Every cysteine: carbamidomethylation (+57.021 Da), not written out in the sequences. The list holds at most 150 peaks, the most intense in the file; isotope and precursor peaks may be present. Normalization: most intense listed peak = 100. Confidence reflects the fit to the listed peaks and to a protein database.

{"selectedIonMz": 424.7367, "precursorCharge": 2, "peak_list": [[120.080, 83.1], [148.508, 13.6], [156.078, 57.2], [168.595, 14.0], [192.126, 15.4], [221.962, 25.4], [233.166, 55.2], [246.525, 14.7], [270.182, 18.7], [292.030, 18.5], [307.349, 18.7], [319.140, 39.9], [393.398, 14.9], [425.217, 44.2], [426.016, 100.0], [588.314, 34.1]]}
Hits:
- LFAVVYH [0.95]
Mods: none; Theoretical neutral mass: 847.4592 Da; Matched intensity: 51%; Bonds covered: 3 of 6; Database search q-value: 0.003; Protein match: Ubiquitin carboxyl-terminal hydrolase 10 (USP10, Q14694); Position in protein: 734-740; Organism: Homo sapiens; Precursor neutral mass: 847.459 Da; Peptide ends: one end was not made by the enzyme
Assigned peaks: 120.08 imm. F | 156.08 y(1)+ | 233.17 a(2)+ | 270.18 internal AVV | 319.14 y(2)+ | 588.31 y(5)+

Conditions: In terms of species, the sample is from Homo sapiens. The sample: strain: HEK293T; material: cell lysate immunoprecipitate; genotype: overexpression of tagged ZMYND8, ubiquitin and SPOP. Digest: trypsin. Instrument of acquisition: LTQ Orbitrap Elite. Charge deconvolution was applied to those fragments whose charge was readable.